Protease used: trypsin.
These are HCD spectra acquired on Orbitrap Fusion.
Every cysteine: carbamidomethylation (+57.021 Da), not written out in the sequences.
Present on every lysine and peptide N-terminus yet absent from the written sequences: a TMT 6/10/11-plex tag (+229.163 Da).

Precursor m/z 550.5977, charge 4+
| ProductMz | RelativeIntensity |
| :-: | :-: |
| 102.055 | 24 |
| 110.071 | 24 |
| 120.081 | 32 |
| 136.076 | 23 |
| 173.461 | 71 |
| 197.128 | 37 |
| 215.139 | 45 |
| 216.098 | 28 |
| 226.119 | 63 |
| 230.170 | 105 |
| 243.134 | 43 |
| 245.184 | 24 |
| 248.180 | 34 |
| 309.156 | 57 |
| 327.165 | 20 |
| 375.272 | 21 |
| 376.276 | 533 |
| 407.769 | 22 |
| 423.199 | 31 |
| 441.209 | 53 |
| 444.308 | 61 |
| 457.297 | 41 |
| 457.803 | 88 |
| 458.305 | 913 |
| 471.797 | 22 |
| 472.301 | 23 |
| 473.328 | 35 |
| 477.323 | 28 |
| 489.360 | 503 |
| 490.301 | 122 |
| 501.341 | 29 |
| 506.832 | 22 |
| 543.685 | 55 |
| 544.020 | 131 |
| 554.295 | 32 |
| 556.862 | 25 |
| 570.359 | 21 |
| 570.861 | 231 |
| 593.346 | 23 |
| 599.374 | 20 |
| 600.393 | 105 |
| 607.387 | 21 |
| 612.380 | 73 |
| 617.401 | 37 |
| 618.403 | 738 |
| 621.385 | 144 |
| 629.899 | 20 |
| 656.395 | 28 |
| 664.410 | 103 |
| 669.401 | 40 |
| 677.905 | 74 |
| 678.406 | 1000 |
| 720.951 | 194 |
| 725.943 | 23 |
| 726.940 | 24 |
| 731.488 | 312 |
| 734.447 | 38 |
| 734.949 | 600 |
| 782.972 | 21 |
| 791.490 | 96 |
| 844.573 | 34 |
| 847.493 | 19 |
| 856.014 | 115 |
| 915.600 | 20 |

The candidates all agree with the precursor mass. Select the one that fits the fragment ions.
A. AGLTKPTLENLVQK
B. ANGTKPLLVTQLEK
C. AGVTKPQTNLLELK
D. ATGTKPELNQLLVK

C

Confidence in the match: firm
Peak annotations:
b9(2+): 678.406
b5(2+): 458.305
y3: 618.403
b10(2+): 734.949
y1: 376.276
y2: 489.360
y4: 731.488
b7(2+): 570.861
b8(2+): 621.385
b12(2+): 856.014
whole tag: 230.170
y3-18: 600.393
b11(2+): 791.490
b8-18(2+): 612.380
internal-PQ: 226.119
internal-PQT-18: 309.156
internal-PQTN: 441.209
internal-LE-28: 215.139
internal-LE: 243.134
b3: 457.297
b9-18(2+): 669.401
y5: 844.573
internal-PQTNL: 554.295
internal-TN: 216.098
y2(2+): 245.184
Imm-E: 102.055
b10-18(2+): 725.943
b6(2+): 506.832
b11-17(2+): 782.972
internal-PQT: 327.165
b5: 915.600
b12-17(2+): 847.493